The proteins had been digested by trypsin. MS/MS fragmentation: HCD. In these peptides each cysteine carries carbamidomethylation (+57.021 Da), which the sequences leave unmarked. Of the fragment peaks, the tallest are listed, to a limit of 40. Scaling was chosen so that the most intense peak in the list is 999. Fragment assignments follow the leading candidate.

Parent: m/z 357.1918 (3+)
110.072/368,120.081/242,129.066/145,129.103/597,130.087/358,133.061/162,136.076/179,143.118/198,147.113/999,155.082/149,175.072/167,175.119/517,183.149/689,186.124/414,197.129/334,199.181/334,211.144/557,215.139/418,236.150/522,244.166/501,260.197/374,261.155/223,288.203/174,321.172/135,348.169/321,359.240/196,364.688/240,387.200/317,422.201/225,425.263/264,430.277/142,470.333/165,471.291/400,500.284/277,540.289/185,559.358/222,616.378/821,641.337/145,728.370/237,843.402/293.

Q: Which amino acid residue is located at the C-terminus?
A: Arginine (R).

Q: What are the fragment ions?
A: 175.119 y1+ +R, 288.203 y2+ +I, 425.263 y3+ +H, 540.289 y4+ +D, 641.337 y5+ +T, 321.172 y5++, 728.370 y6+ +S, 364.688 y6++, 843.402 y7+ +D, 422.201 y7++, 199.181 a2+, 110.072 immonium H

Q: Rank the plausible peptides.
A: IIDSTDHIR
Confidence: 0.99
Close rivals: -